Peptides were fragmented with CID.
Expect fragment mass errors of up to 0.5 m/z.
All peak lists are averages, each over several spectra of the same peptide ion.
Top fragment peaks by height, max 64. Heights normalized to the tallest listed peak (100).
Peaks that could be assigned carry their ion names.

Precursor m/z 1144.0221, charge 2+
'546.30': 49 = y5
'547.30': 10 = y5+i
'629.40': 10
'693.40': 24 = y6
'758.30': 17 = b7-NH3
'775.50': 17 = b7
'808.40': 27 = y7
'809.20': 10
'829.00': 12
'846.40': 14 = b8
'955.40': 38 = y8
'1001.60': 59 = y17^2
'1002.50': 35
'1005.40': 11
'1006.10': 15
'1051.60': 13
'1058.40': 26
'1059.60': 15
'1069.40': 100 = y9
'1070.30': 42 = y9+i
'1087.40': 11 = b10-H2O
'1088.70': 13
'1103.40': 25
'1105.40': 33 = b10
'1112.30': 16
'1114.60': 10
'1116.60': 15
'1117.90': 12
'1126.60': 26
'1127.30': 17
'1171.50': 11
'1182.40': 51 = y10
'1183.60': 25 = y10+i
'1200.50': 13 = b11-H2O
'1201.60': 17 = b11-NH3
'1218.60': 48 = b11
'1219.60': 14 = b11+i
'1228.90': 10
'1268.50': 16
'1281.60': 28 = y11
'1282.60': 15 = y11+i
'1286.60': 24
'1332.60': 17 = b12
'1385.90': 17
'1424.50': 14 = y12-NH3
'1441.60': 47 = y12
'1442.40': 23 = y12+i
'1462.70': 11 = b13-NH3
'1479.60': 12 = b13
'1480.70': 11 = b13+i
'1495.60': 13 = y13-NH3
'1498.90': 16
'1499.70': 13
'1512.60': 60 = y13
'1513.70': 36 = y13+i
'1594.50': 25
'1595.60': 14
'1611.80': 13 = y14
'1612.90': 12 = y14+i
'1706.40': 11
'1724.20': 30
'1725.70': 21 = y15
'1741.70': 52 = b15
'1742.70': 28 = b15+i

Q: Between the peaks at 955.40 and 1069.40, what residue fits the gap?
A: The gap amounts to 114.00; the matching residue is asparagine (N) at residue mass 114.04.

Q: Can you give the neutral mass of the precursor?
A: Neutral mass: 2286.030 Da; formula: (m/z − 1.00728) × 2.

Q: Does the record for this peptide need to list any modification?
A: Yes. Reportable: carbamidomethylation on C9 and oxidation on M15.

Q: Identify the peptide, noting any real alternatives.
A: GLDFENVAC(+57.02)VLNFDM(+15.99)PSNTK (99%)

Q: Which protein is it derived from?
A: ATP-dependent RNA helicase dbp9 (dbp9, O60080), residues 389 to 408.